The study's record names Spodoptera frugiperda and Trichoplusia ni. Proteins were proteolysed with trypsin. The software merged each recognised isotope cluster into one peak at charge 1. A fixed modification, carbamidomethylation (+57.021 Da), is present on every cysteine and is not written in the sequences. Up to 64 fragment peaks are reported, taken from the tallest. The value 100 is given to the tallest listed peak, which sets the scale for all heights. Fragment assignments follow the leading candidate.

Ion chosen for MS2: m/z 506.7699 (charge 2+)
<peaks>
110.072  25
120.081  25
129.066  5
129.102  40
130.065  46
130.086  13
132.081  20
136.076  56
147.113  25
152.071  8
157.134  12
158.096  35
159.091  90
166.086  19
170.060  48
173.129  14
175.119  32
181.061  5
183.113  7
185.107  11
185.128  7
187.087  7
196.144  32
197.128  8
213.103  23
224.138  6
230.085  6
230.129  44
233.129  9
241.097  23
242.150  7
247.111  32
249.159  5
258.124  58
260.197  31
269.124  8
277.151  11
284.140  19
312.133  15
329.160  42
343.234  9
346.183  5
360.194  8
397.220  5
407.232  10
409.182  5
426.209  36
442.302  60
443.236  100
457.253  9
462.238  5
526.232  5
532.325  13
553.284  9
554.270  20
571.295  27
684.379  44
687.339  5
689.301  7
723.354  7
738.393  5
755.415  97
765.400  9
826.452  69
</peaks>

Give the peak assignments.
175.12	y1
346.18	y3
443.24	y4
571.30	y5
684.38	y6
755.42	y7
826.45	y8
258.12	b2
329.16	b3
426.21	y4-NH3
554.27	y5-NH3
738.39	y7-NH3
230.13	a2
157.13	internal AL-CO
185.13	internal AL
242.15	internal LQ
269.12	internal PGN
159.09	imm. W

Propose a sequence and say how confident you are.
WAALQPGNR
Assignment confidence: 99%
Alternative assignments: none

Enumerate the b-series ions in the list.
b2 and b3.

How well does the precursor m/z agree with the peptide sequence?
Theoretical m/z 506.7698; mass error +0.2 ppm.

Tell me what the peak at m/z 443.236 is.
Ion y4 is the peak at m/z 443.236: the last 4 residues (PGNR), charge 1+.

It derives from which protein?
Uncharacterized protein LOC118273926 (LOC118273926, A0A9R0ENP6, Spodoptera frugiperda), residues 1435 to 1443; it is shared, with other genes numbering 2.